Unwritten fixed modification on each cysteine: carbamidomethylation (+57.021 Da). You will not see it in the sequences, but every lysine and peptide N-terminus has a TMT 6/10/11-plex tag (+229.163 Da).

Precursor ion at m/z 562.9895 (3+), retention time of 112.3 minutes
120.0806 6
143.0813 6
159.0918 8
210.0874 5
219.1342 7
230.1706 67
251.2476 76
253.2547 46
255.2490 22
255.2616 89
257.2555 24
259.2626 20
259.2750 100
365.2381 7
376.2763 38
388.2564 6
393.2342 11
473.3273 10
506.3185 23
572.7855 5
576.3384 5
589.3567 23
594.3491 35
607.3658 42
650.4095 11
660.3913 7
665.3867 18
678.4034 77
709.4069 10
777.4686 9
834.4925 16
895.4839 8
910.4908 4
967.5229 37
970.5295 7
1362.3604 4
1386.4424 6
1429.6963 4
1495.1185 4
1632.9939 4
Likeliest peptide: YLTAVGSTASMK
Confidence: high, 99%
Modifications: only the fixed ones | Mass error: +2.3 ppm | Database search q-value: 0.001 | Observed mass: 1685.947 Da
Identified fragments:
120.0806 6 unassigned
143.0813 6 unassigned
159.0918 8 unassigned
210.0874 5 unassigned
219.1342 7 unassigned
230.1706 67 tag ion
251.2476 76 unassigned
253.2547 46 unassigned
255.2490 22 unassigned
255.2616 89 unassigned
257.2555 24 unassigned
259.2626 20 unassigned
259.2750 100 unassigned
365.2381 7 a1
376.2763 38 y1
388.2564 6 unassigned
393.2342 11 b1
473.3273 10 unassigned
506.3185 23 b2
572.7855 5 unassigned
576.3384 5 y3-H2O
589.3567 23 b3-H2O
594.3491 35 y3
607.3658 42 b3
650.4095 11 a4
660.3913 7 b4-H2O
665.3867 18 y4
678.4034 77 b4
709.4069 10 unassigned
777.4686 9 b5
834.4925 16 b6
895.4839 8 unassigned
910.4908 4 y7
967.5229 37 unassigned
970.5295 7 unassigned
1362.3604 4 unassigned
1386.4424 6 unassigned
1429.6963 4 unassigned
1495.1185 4 unassigned
1632.9939 4 unassigned

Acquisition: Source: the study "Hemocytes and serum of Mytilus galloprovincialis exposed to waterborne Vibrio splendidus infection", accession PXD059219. The sample was obtained from Mytilus galloprovincialis. Protein digestion was performed with trypsin. Analysis was carried out on LTQ Orbitrap Elite.